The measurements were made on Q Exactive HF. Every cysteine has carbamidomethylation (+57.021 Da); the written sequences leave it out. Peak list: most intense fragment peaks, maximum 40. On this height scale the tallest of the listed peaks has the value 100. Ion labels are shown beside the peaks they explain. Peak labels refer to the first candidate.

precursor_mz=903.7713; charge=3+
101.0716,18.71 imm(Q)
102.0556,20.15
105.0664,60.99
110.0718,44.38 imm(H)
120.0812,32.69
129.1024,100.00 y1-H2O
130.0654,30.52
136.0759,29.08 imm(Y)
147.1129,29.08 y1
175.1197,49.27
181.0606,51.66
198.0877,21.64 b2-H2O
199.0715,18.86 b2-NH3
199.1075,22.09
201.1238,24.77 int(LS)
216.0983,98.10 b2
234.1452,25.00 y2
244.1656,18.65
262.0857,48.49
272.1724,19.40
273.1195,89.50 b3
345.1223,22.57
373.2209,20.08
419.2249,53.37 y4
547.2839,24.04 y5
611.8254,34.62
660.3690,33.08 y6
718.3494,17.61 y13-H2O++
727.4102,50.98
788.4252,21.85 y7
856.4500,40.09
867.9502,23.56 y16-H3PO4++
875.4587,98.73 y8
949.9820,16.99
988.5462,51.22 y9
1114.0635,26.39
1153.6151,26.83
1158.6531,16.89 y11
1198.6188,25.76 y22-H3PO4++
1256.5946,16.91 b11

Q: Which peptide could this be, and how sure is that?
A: SQGLSQLYHNQS(ph)QGLLSQLQGQSK
How sure: 0.95

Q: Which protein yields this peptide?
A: Eukaryotic translation initiation factor 4 gamma 2 (EIF4G2, P78344), residues 432 to 455.